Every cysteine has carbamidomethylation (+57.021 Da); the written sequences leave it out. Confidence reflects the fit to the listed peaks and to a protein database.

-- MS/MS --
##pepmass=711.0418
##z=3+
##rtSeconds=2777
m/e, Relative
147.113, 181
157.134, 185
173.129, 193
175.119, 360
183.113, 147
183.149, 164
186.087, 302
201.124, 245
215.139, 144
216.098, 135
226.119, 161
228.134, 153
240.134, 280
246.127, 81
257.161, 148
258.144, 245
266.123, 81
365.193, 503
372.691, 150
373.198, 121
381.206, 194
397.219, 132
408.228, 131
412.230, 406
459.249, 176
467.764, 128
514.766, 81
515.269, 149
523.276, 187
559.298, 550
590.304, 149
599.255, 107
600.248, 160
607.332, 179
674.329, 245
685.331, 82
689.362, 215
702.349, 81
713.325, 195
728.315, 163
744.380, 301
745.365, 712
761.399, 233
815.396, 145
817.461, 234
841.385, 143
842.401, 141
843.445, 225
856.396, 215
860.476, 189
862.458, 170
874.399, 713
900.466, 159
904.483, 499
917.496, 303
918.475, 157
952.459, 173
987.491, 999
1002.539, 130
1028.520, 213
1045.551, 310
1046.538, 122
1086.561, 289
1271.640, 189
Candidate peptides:
1. VQHPQK[Carbamyl]VGQVLEADFHQK: probable
Mods: carbamylation on K6
Formula: C94H147N29O28
Mass error: +3.1 ppm
Measured neutral mass: 2130.104 Da
What each peak is: y1 (147.113), internal-GQ (186.087), internal-PQ (226.119), b2 (228.134), y2-H2O (257.161), y2-NH3 (258.144), internal-QH (266.123), b3 (365.193), b6-NH3²⁺ (372.691), b6²⁺ (381.206), internal-PQK[Carbamyl] (397.219), y3 (412.230), b8²⁺ (459.249), b9-NH3²⁺ (514.766), b9²⁺ (523.276), y4 (559.298), b5 (590.304), y5 (674.329), b6-NH3 (744.380), y6 (745.365), b6 (761.399), b7-NH3 (843.445), y7-H2O (856.396), b7 (860.476), y7 (874.399), b8-NH3 (900.466), b8 (917.496), y8 (987.491), b9-NH3 (1028.520), b9 (1045.551), y9 (1086.561), y11 (1271.640)

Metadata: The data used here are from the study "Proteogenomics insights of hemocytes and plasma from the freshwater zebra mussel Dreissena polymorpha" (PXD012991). Taxonomy: Dreissena polymorpha. Proteolytic enzyme: trypsin. Mass spectrometer used: Q Exactive.